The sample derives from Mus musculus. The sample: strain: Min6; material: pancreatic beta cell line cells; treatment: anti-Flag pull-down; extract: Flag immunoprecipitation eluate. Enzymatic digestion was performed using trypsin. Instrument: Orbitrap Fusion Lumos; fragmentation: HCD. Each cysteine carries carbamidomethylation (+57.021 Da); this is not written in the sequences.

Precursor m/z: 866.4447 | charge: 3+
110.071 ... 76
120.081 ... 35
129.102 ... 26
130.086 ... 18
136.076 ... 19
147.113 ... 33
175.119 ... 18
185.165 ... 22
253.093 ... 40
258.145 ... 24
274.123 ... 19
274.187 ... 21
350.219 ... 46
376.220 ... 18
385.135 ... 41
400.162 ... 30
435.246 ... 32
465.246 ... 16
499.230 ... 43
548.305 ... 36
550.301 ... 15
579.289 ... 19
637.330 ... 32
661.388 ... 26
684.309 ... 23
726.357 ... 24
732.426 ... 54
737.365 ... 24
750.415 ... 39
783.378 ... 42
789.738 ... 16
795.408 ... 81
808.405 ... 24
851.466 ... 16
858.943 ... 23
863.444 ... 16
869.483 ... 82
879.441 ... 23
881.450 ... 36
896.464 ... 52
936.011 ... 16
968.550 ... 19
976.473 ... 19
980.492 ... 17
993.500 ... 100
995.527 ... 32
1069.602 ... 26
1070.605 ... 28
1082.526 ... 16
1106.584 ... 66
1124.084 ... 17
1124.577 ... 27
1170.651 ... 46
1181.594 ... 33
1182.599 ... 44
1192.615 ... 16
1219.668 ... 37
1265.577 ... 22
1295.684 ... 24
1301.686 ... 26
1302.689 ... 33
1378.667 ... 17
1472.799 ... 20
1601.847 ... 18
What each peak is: immonium H (110.071), immonium F (120.081), y(1) (175.119), y(2) (274.187), int(PN[Deamidated]GD) (385.135), b(3) (400.162), b(4) (499.230), y(4) (550.301), y(5) (637.330), y(6) (750.415), y(15)(2+) (858.943), b(8)-18 (863.444), b(8) (881.450), y(8)-17 (976.473), y(8) (993.500), y(9) (1106.584), y(10) (1219.668), b(12) (1265.577), b(13) (1378.667)
Hits: {"FDHVPLATPN[Deamidated]GDILIQDLSFEVR": 0.90}
Mods: deamidation on N10
Formula: C118H181N29O37
Calculated monoisotopic mass: 2596.3173 Da
Error: -1.9 ppm
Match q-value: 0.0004
Protein match: ATP-binding cassette sub-family D member 3 (Abcd3, P55096)
Measured neutral mass: 2596.312 Da
Stretches of unproven order: F1-H3, P5-T8, P9-D12, Q16-D17, F20-E21